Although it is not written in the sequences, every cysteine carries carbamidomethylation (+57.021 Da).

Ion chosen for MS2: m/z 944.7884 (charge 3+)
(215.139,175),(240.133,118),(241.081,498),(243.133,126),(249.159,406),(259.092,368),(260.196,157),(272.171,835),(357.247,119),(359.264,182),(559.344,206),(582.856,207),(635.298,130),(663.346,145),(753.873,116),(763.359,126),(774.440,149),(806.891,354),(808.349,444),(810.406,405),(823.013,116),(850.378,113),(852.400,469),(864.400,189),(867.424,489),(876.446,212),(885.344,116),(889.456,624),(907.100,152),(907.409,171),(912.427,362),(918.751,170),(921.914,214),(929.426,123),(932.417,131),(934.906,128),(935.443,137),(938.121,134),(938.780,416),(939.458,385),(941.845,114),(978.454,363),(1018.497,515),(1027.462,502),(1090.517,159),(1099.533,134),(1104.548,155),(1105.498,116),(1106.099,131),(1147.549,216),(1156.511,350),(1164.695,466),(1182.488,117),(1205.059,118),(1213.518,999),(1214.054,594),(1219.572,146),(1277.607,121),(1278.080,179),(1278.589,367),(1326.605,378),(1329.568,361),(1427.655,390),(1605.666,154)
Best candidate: LYKDDQLLDDGKTLGECGFTSQTAR via the M+1 peak (0.90)
Mods: only the fixed ones
Chemical formula: C120H191N33O44S
Theoretical neutral mass: 2830.3443 Da
Intensity explained: 47%
Bond coverage: 16 of 24
Residues the ladder does not order: L1-Y2, G11-K12, T20-R25
Explained peaks:
| m/z | ion |
|---|---|
| 1213.518 | y11 |
| 1214.054 | y22^2 |
| 1027.462 | y9 |
| 867.424 | y8 |
| 852.400 | y23^3 |
| 938.780 | p-NH3^3 |
| 249.159 | a2 |
| 810.406 | y7 |
| 1427.655 | y13 |
| 1326.605 | y12 |
| 978.454 | y18^2 |
| 806.891 | y15^2 |
| 1156.511 | y10 |
| 1147.549 | y21-H2O^2 |
| 921.914 | y17^2 |
| 876.446 | b7 |
| 864.400 | y16^2 |
| 215.139 | internal TL |
| 1090.517 | y20-NH3^2 |
| 1104.548 | b9 |
| 1219.572 | b10 |
| 663.346 | y6 |
| 635.298 | b5 |
| 763.359 | b6 |
| 1205.059 | y22-H2O^2 |

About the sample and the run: organism=Homo sapiens. Recorded for this sample: material: colon mucosal biopsy (sigmoid colon); clinical group: healthy; treatment: RNAlater; time: 0 min before stabilization; method: label-free nanoLC-MS/MS, Q Exactive Plus, positive HCD. Digested with trypsin. The technique used to fragment the peptides was HCD.